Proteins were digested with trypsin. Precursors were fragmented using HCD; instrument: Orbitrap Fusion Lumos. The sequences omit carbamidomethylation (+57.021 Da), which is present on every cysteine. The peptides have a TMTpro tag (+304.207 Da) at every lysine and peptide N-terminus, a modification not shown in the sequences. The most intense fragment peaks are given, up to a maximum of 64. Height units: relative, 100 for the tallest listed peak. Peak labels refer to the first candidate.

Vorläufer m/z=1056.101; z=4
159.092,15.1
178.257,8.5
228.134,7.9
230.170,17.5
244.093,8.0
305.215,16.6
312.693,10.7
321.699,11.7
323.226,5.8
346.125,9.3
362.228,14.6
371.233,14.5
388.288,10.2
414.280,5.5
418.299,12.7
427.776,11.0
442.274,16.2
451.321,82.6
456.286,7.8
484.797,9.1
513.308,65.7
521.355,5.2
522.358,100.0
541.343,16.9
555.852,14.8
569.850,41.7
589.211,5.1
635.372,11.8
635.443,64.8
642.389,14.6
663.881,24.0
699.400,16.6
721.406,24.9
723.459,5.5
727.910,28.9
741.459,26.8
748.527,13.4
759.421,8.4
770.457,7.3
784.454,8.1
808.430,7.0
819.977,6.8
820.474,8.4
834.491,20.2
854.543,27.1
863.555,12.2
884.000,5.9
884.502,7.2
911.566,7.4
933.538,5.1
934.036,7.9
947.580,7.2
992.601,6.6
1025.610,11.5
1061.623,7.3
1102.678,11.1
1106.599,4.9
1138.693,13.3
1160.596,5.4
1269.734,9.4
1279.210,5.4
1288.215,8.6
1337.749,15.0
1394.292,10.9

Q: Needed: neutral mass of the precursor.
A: 4220.375 Da, from (m/z − 1.00728) × 4.

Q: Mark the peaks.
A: 451.321 [y1 +K]; 522.358 [y2 +A]; 635.443 [y3 +L]; 748.527 [y4 +I]; 863.555 [y5 +D]; 992.601 [y6 +E]; 442.274 [b1 +H]; 541.343 [b2 +V]; 642.389 [b3 +T]; 321.699 [b3^2]; 741.459 [b4 +V]; 371.233 [b4^2]; 854.543 [b5 +I]; 427.776 [b5^2]; 911.566 [b6 +G]; 456.286 [b6^2]; 484.797 [b7^2 +G]; 1025.610 [b8 +G]; 513.308 [b8^2]; 1138.693 [b9 +L]; 569.850 [b9^2]; 1269.734 [b10 +M]; 635.372 [b10^2]; 663.881 [b11^2 +G]; 699.400 [b12^2 +A]; 727.910 [b13^2 +G]; 784.454 [b14^2 +I]; 819.977 [b15^2 +A]; 884.000 [b16^2 +Q]; 933.538 [b17^2 +V]; 312.693 [b3-18^2]; 362.228 [b4-18^2]; 1279.210 [b25-17^2]; 414.280 [a1]; 228.134 [int QV]; 244.093 [int DQ]; 346.125 [int TED]; 305.215 [tag ion]; 820.474 [b15^2 iso1]; 884.502 [b16^2 iso1]; 934.036 [b17^2 iso1]

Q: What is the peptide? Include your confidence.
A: {"HVTVIGGGLMGAGIAQVAAATGHTVVLVDQTEDILAK": "99%"}